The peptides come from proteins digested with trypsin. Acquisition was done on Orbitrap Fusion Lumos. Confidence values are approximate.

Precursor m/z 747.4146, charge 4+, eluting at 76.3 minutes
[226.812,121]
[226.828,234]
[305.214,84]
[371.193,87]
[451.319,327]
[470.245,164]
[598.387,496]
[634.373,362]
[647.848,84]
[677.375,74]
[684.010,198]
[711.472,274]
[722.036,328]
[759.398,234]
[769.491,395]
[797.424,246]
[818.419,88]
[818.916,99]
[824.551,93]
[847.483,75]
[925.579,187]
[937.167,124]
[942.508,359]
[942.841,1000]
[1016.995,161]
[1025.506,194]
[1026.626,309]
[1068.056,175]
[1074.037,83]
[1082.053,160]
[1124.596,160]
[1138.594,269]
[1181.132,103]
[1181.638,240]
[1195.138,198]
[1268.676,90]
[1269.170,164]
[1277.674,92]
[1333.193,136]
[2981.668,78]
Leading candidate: [TMTpro]-RYEGEIIQ[Deamidated]SDRPGENILLFK[TMTpro]
Match confidence: 75%
Close rivals: [TMTpro]-RYEGEIIQSDRPGEN[Deamidated]ILLFK[TMTpro] (10%)
These differ only in where the modification sits.
Neutral mass: 2985.629 Da
Assignments for the first candidate:
cleaved tag	305.214
y1	451.319
b5++	470.245
y2	598.387
b8++	647.848
b15+++	684.010
y3	711.472
b17+++	759.398
b11-NH3++	818.419
b11-NH3++ isotope	818.916
y4	824.551
b15-NH3++	1016.995
b15++	1025.506
b16++	1082.053
b17++	1138.594
b18++	1195.138
b19++	1268.676
b19++ isotope	1269.170
b8-NH3	1277.674